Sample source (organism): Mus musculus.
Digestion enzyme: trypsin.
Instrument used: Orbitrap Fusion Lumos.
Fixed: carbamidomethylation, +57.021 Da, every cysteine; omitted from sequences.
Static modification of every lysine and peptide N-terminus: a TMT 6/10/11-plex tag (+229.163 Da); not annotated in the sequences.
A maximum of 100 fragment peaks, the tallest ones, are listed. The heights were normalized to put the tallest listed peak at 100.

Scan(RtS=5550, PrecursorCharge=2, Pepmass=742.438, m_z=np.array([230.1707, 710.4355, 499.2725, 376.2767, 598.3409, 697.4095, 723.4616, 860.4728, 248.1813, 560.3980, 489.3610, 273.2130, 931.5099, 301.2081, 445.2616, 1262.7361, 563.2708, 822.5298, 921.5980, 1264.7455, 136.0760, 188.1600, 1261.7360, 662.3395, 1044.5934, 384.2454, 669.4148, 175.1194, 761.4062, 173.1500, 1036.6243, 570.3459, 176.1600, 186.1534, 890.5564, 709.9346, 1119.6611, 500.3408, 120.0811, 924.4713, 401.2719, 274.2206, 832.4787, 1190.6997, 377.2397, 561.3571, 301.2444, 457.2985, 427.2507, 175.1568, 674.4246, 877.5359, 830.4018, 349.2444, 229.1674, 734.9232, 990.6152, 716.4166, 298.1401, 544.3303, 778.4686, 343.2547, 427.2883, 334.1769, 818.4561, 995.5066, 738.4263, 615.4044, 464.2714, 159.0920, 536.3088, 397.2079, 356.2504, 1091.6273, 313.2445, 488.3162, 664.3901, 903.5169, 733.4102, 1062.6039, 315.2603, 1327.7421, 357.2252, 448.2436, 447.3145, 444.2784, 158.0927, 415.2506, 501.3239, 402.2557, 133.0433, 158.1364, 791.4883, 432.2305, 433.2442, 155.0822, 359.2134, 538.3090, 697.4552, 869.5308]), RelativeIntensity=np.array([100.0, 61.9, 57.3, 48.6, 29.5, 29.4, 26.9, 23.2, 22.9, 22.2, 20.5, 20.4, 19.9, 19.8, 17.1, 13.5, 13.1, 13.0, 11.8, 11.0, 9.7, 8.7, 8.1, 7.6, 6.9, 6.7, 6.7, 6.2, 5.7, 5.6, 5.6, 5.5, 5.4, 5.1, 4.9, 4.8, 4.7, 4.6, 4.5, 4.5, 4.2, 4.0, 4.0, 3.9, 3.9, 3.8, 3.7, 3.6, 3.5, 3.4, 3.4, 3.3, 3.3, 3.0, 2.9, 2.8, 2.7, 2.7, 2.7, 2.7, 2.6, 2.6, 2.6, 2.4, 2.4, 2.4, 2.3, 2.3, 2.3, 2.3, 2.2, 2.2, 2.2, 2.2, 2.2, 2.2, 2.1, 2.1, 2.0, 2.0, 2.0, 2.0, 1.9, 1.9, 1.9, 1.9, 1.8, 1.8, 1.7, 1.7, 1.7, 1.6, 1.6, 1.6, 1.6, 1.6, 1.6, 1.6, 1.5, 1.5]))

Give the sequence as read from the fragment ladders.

With m/z 742.438 and charge 2+, the precursor has a neutral mass of 1482.861 Da.

y ladder from the C-terminus, baseline water + proton = 19.018:
y1 376.2767: +357.2589 = K(+229.16)
y2 489.3610: +113.0843 = L/I
y3 560.3980: +71.0370 = A
y4 723.4616: +163.0636 = Y
y5 822.5298: +99.0682 = V
y6 921.5980: +99.0682 = V
y7 1036.6243: +115.0263 = D
The last y ion falls 447.24 short of MH+, which corresponds to maybe A + M(+15.99), or M + S, after taking off the terminal +229.16; order not shown

With a proton (1.007) as the starting point, the b ladder from the N-terminus reads:
b1 301.2081: +300.2008 = A with the terminal +229.16
b2 448.2436: +147.0355 = M(+15.99)
b3 563.2708: +115.0272 = D
b4 662.3395: +99.0687 = V
b5 761.4062: +99.0667 = V
b6 924.4713: +163.0651 = Y
b7 995.5066: +71.0353 = A
Difference between MH+ less water and the last b ion: 470.35 = maybe K(+229.16) + L/I; order not shown

The matching sequence is AM[+15.9949]DVVYALK, which has a calculated mass of 1482.852 Da. Telling L from I takes more than these masses.

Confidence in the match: 99%
Peak identities:
230.1707,cleaved tag
710.4355,prec-CH4SO^2
499.2725,b3-CH4SO
376.2767,y1
598.3409,b4-CH4SO
697.4095,b5-CH4SO
723.4616,y4
860.4728,b6-CH4SO
560.3980,y3
489.3610,y2
273.2130,a1
931.5099,b7-CH4SO
301.2081,b1
563.2708,b3
822.5298,y5
921.5980,y6
136.0760,Y immonium
662.3395,b4
1044.5934,b8-CH4SO
384.2454,b2-CH4SO
761.4062,b5
1036.6243,y7
1119.6611,y8-CH4SO
924.4713,b6
334.1769,internal VYA
995.5066,b7
733.4102,a5
448.2436,b2
433.2442,internal VVYA